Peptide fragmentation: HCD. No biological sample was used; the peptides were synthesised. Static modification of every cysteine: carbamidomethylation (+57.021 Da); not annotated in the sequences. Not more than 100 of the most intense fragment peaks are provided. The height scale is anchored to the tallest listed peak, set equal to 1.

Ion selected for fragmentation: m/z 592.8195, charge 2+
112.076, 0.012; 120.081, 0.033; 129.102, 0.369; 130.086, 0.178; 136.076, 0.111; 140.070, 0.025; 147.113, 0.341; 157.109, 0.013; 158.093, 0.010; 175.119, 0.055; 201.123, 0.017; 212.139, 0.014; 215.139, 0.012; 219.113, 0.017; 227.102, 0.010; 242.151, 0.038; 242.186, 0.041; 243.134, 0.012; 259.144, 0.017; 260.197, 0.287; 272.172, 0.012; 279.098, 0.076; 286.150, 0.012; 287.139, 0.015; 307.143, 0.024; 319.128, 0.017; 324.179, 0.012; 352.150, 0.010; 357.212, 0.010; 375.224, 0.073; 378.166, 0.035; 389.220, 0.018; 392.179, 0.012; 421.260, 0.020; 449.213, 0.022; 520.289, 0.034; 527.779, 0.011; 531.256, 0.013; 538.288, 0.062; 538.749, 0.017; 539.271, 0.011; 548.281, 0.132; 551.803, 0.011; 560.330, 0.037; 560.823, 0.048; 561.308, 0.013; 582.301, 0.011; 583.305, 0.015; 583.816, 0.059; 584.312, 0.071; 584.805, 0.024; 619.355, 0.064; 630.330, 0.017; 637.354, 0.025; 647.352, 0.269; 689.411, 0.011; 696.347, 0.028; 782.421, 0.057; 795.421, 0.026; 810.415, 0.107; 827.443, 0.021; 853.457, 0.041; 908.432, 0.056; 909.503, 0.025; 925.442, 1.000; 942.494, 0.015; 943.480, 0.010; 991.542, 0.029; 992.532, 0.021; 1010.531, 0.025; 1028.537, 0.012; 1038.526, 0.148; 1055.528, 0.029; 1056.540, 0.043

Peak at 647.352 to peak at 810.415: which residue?
It works out to 163.063, which fits tyrosine (Y) (residue mass 163.063).

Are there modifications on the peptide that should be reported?
Negative.

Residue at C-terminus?
Lysine, i.e. K.

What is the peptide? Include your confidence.
REYVVYDLK (prob. 0.99)

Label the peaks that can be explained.
y_1: 147.113
y_2: 260.197
y_3: 375.224
y_4: 538.288
y_5: 637.354
y_8: 1028.537
b_2: 286.150
b_3: 449.213
b_4: 548.281
b_5: 647.352
b_5++: 324.179
b_6: 810.415
b_7: 925.442
b_8: 1038.526
y_1-H2O: 129.102
y_1-NH3: 130.086
y_2-H2O: 242.186
y_3-H2O: 357.212
b_4-NH3: 531.256
b_5-NH3: 630.330
a_4: 520.289
a_5: 619.355
a_6: 782.421
a_8: 1010.531
p-H2O++: 583.816
int(YD): 279.098
int(VYD): 378.166
int(EYV): 392.179
imm(Y): 136.076
p-H2O++ 13C: 584.312

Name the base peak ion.
The annotation at m/z 925.442 is b_7, which stands for the first 7 residues (REYVVYD), charge 1+.